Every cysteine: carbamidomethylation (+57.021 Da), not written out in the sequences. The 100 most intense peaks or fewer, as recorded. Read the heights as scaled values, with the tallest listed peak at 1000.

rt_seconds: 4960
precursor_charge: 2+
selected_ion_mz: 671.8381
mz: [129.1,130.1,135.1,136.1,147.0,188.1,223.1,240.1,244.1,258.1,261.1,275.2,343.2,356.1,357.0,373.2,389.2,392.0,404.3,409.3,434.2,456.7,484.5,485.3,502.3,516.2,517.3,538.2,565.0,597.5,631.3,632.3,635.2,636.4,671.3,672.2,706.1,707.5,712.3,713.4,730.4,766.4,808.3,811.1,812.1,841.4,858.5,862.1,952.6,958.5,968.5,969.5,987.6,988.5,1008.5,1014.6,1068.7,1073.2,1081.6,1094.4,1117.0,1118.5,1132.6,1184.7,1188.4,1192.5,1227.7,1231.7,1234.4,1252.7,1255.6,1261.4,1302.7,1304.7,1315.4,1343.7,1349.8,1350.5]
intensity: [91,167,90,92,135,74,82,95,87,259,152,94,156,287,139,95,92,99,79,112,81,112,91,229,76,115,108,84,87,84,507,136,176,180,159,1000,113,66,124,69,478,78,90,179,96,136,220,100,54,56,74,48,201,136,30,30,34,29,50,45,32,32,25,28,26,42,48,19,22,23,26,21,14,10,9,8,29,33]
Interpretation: [Gln->pyro-Glu]-QLMEQVDQIQK - 99%
Calculated monoisotopic mass: 1341.6599 Da; Residues whose order the peaks leave open: Q8-I9
Labelled peaks: 147.0: y1 +K | 275.2: y2 +Q | 516.2: y4 +QI | 631.3: y5 +D | 730.4: y6 +V | 858.5: y7 +Q | 987.6: y8 +E | 1118.5: y9 +M | 1231.7: y10 +L | 356.1: b3 +[Gln->pyro-Glu]-QLM | 485.3: b4 +E | 712.3: b6 +QV | 1068.7: b9 +DQI | 130.1: y1-NH3 | 258.1: y2-NH3 | 841.4: y7-NH3 | 632.3: y5 13C | 988.5: y8 13C

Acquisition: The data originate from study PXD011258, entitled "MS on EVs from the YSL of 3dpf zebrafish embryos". The sample was prepared from Danio rerio. The sample: material: extracellular vesicles. Proteolysis was carried out with trypsin. Mass spectrometer: LTQ Orbitrap. Fragmentation method: HCD. Fragment tolerance: 0.5 m/z.